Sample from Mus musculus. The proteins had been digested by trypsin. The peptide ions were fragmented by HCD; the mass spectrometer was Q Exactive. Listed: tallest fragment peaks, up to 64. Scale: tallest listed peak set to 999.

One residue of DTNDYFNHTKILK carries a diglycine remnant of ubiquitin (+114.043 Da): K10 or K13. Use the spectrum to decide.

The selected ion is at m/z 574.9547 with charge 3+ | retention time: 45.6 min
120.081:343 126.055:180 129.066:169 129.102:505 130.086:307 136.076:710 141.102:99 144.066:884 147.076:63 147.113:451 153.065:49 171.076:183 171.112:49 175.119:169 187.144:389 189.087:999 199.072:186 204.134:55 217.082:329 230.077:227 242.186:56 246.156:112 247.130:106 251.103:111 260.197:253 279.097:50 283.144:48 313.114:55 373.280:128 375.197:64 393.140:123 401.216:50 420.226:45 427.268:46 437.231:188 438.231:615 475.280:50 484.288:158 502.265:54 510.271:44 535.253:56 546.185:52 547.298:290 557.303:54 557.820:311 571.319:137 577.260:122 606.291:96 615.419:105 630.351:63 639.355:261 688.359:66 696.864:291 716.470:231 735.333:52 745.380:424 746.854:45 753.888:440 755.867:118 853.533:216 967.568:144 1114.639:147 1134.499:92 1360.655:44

It sits on K10: DTNDYFNHTK(gg)ILK. Fits K10, not K13: y1 at 147.113, y3++ at 187.144 and y2 at 260.197.

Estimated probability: 99%
Marked peaks:
120.081  imm F
129.102  y1-H2O
130.086  y1-NH3
136.076  imm Y
147.113  y1
187.144  y3++
189.087  a2
199.072  b2-H2O
217.082  b2
230.077  internal ND
242.186  y2-H2O
251.103  internal DY-CO
260.197  y2
279.097  internal DY
313.114  b3-H2O
373.280  y3
393.140  internal NDY
427.268  y6++
475.280  y7-H2O++
484.288  y7++
557.820  y8++
615.419  y4
630.351  y9-H2O++
639.355  y9++
688.359  y10-NH3++
696.864  y10++
716.470  y5
745.380  y11-NH3++
753.888  y11++
853.533  y6
967.568  y7
1114.639  y8